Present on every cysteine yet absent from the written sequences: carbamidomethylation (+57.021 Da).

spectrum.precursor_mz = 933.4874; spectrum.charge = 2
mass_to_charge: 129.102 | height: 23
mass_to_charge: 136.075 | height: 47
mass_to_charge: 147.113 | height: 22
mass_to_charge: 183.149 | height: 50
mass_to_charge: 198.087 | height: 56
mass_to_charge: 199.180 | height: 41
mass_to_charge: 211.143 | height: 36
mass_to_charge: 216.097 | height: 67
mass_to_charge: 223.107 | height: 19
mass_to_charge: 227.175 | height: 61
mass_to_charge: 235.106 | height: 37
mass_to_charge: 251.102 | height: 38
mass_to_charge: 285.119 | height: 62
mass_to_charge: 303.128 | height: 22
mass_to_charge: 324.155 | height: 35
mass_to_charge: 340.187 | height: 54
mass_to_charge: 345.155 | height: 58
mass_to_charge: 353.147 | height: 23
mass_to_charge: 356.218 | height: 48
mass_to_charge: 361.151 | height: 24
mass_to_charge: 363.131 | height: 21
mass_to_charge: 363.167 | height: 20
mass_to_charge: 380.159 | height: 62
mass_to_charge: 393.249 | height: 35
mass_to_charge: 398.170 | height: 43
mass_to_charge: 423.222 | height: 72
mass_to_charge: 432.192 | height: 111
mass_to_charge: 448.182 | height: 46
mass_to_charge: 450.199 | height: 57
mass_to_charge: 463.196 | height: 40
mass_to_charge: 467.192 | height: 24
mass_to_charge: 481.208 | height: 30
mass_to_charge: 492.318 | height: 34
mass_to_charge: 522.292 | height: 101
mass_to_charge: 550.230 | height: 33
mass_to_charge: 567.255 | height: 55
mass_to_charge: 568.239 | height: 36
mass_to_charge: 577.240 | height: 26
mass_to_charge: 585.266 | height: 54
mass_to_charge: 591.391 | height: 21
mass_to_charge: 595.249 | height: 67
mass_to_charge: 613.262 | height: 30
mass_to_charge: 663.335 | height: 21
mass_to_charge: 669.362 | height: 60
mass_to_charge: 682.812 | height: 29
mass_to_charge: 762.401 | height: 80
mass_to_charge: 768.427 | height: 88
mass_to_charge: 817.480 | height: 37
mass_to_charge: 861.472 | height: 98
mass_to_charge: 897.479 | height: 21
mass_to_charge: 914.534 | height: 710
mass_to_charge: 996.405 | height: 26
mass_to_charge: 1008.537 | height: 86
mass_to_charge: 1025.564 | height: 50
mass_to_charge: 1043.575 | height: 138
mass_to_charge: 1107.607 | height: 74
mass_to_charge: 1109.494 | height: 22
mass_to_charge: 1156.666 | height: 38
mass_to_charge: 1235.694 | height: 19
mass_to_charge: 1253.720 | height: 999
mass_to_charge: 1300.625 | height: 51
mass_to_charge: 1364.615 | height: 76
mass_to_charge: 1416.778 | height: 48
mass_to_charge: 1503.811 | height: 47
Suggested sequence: FSQSYPIEPPEVVFVK (99%)
Error: -0.5 ppm | Share of listed intensity explained: 73% | Bonds covered: 12 of 15 | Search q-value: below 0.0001 | Protein: UBC core domain-containing protein (SMACR_04618, A0A8S9A4Y1) | Residues: 60-75 | Organism: Sordaria macrospora | Measured neutral mass: 1864.960 Da | Stretches of unproven order: F1-S2, P10-E11, F14-V15
Assigned peaks: 129.102 = y1-H2O | 136.075 = Y immonium | 147.113 = y1 | 183.149 = int(PI-CO) | 198.087 = int(SQ-H2O) | 211.143 = int(PI) | 216.097 = int(SQ) | 223.107 = int(SY-CO) | 235.106 = b2 | 251.102 = int(SY) | 285.119 = int(SQS-H2O) | 303.128 = int(SQS) | 324.155 = int(EPP) | 340.187 = int(PIE) | 345.155 = b3-H2O | 363.167 = b3 | 393.249 = y3 | 423.222 = int(PPEV) | 432.192 = b4-H2O | 450.199 = b4 | 492.318 = y4 | 522.292 = y9(2+) | 585.266 = a5 | 591.391 = y5 | 595.249 = b5-H2O | 613.262 = b5 | 663.335 = int(PIEPPE) | 669.362 = int(PPEVVF) | 817.480 = y7 | 914.534 = y8 | 1025.564 = y9-H2O | 1043.575 = y9 | 1156.666 = y10 | 1235.694 = y11-H2O | 1253.720 = y11 | 1416.778 = y12 | 1503.811 = y13

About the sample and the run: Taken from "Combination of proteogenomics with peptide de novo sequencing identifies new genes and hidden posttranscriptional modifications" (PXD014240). organism=Sordaria macrospora. Recorded for this sample: strain: R19027 (wild type); genotype: wild type; genome: PRJNA391581; material: mycelium; time: 7 days; medium: BMM liquid medium; method: trypsin digestion, pH 8. The protease here was trypsin.